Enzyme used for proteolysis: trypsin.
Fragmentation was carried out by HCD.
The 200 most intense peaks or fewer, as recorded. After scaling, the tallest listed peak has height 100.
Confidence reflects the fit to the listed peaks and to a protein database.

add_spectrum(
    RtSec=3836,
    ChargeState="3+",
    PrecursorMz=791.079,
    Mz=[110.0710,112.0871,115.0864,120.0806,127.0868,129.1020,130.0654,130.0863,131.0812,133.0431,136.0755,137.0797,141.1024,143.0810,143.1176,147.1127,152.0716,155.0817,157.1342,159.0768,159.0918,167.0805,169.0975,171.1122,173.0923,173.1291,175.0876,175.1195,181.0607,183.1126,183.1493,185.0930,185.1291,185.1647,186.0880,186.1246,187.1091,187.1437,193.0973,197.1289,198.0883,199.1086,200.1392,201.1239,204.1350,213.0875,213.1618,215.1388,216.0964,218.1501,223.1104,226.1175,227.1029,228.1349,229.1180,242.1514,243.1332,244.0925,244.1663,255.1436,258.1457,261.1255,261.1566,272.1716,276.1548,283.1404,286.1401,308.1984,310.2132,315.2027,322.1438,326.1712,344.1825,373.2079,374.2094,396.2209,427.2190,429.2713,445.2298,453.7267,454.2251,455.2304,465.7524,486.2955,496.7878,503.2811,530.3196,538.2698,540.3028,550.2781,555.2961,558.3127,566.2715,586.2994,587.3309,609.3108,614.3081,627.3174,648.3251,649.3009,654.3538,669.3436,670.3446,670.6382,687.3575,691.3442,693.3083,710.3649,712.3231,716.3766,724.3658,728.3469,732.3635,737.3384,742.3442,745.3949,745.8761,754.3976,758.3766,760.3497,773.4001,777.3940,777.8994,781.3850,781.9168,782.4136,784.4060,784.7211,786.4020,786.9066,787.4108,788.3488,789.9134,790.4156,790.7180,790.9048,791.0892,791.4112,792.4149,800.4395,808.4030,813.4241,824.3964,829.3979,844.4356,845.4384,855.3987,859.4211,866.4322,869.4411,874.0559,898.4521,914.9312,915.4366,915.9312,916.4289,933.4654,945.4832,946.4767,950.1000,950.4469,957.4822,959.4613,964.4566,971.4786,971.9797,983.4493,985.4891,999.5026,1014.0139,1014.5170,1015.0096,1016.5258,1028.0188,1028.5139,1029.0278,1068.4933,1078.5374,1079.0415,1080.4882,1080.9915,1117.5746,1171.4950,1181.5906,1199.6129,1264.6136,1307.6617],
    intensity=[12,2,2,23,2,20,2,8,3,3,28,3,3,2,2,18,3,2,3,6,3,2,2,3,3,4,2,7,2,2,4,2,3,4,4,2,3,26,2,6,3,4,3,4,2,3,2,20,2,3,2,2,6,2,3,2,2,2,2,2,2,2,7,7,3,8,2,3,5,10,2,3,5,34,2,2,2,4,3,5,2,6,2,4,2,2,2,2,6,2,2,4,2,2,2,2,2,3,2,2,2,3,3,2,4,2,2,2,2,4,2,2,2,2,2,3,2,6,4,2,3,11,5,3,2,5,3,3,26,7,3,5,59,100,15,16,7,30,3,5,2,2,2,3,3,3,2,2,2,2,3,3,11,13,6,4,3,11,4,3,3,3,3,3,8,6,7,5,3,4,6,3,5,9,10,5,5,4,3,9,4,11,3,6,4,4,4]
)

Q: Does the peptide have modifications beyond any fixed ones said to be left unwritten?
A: Yes (oxidation on M11).

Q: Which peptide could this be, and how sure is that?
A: ITLTEIEPPLM(+15.99)TATQETIPEK (good)

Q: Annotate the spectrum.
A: 129.1020 [y1-H2O] | 130.0654 [y2-NH3++] | 130.0863 [y1-NH3] | 147.1127 [y1] | 187.1091 [y3++] | 187.1437 [a2] | 197.1289 [b2-H2O] | 215.1388 [b2] | 258.1457 [y2-H2O] | 276.1548 [y2] | 308.1984 [internal PPL] | 310.2132 [b3-H2O] | 326.1712 [internal LTE-H2O] | 344.1825 [internal LTE] | 373.2079 [y3] | 374.2094 [y3 isotope] | 429.2713 [b4] | 445.2298 [internal TLTE] | 455.2304 [internal PPLM(+15.99)] | 486.2955 [y4] | 530.3196 [a5] | 540.3028 [b5-H2O] | 558.3127 [b5] | 627.3174 [internal PPLM(+15.99)TA] | 716.3766 [y6] | 754.3976 [y14-CH4SO++] | 777.3940 [y14-H2O++] | 777.8994 [y14-H2O++ isotope] | 786.4020 [y14++] | 786.9066 [y14++ isotope] | 787.4108 [y14++ 2nd isotope] | 800.4395 [b7] | 844.4356 [y7] | 898.4521 [y16-H2O++] | 945.4832 [y8] | 999.5026 [y9-NH3] | 1016.5258 [y9] | 1117.5746 [y10] | 1264.6136 [y11]

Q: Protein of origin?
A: Reticulon-1 (Rtn1, Q8K0T0, Mus musculus), residues 283 to 303.

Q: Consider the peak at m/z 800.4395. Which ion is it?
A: m/z 800.4395 corresponds to b7, i.e. the first 7 residues (ITLTEIE), charge 1+.